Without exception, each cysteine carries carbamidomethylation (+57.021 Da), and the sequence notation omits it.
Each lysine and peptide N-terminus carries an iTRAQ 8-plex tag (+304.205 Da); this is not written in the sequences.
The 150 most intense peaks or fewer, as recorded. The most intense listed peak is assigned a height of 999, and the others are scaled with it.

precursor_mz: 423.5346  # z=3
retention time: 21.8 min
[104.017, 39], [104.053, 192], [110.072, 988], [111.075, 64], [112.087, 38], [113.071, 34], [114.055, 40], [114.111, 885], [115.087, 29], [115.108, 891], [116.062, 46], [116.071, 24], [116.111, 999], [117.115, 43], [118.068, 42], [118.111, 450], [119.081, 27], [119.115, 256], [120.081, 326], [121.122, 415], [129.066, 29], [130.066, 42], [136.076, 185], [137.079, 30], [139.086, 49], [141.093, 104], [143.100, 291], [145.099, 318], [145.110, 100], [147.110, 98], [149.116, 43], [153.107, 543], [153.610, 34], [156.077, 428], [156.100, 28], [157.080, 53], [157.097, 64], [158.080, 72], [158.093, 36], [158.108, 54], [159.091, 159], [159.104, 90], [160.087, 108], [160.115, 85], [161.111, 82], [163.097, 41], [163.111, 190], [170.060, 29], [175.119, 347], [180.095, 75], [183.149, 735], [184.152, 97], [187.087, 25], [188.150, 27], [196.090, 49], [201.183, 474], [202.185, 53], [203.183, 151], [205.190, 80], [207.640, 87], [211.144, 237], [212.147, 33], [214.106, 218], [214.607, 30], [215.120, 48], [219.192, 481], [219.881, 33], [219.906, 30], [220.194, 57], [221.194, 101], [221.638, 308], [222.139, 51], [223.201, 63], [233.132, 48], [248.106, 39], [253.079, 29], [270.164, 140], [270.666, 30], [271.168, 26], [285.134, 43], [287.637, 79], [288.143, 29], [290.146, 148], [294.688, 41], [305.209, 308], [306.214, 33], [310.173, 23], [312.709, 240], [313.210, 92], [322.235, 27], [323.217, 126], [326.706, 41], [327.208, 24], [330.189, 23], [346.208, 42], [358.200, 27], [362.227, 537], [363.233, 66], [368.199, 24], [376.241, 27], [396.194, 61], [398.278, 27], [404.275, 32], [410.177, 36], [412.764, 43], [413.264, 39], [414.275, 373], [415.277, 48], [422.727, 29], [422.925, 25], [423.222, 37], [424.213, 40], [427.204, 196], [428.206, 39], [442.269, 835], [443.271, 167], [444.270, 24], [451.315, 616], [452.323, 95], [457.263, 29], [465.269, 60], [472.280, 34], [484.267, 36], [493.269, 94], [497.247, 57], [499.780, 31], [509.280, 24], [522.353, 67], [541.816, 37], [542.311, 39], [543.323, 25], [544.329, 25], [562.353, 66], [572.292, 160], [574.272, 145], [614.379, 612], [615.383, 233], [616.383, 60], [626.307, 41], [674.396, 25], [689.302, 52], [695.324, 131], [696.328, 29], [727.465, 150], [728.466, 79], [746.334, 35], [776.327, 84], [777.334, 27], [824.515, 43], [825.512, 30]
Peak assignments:
175.119: y1 +R
290.146: y2 +D
427.204: y3 +H
214.106: y3^2
574.272: y4 +F
287.637: y4^2
689.302: y5 +D
776.327: y6 +S
362.227: b1 +G
493.269: b2 +M
695.324: b4 +SD
158.093: y1-NH3
410.177: y3-NH3
104.053: M immonium
110.072: H immonium
112.087: R-NH3 immonium
305.209: whole tag
114.111: reporter
115.108: reporter
116.111: reporter
117.115: reporter
118.111: reporter
119.115: reporter
121.122: reporter
111.075: H immonium iso1
214.607: y3^2 iso1
306.214: whole tag iso1
363.233: b1 iso1
428.206: y3 iso1
696.328: b4 iso1
777.334: y6 iso1
Interpretation: GMSDFHDR, probability 0.80

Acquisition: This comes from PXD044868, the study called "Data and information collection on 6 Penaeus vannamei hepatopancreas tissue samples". The sample derives from Penaeus vannamei. Experimental condition: material: hepatopancreas; treatment: white spot syndrome virus infection; time: 12 h post infection. enzyme=trypsin. Tandem mass spectra were obtained on Q Exactive HF.